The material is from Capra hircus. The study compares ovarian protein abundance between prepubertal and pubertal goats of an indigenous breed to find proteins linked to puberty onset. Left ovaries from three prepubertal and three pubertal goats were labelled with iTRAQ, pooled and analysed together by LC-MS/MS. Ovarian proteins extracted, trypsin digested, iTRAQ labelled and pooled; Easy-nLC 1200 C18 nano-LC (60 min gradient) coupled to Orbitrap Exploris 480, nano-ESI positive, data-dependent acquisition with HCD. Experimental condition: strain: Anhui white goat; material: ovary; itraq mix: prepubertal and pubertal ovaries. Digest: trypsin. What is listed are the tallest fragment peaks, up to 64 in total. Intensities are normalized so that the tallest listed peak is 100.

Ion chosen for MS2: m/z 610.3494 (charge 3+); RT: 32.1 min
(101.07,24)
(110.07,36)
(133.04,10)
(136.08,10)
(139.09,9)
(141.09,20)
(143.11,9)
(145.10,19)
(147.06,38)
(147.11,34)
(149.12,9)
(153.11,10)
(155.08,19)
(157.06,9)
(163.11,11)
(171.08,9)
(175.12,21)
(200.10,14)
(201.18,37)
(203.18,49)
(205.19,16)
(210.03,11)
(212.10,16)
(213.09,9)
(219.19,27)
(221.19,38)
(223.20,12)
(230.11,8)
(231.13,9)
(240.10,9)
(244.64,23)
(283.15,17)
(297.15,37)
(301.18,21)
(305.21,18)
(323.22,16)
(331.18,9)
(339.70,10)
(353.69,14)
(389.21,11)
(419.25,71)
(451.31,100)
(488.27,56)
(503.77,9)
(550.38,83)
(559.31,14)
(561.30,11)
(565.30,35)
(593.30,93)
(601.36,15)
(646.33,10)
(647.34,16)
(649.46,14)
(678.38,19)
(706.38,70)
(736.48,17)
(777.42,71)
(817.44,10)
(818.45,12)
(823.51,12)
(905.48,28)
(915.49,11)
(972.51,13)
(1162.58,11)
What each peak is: y1 +K[iTRAQ8plex] at 451.31, y2 +V at 550.38, y3 +V at 649.46, y4 +S at 736.48, y5 +S at 823.51, b1 +[iTRAQ8plex]-N at 419.25, b2 +C[Propionamide] at 593.30, b3 +I at 706.38, b4 +A at 777.42, b5 +Q at 905.48, b8-H2O at 1162.58, a2 at 565.30, a3 at 678.38, int AQ at 200.10, imm Q at 101.07, intact tag at 305.21
Peptide candidates:
- [iTRAQ8plex]-NC[Propionamide]IAQTSSVVK[iTRAQ8plex] (fairly high, 90%)
PTMs: an iTRAQ 8-plex tag on the N-terminus, propionamide on C2 and an iTRAQ 8-plex tag on K11 | Formula: C64[13C]14H137N21[15N]2O24S | Calculated monoisotopic mass: 1828.0338 Da | Precursor mass error: -4.1 ppm | Bonds covered: 10 of 10 | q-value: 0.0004 | Stretches of unproven order: none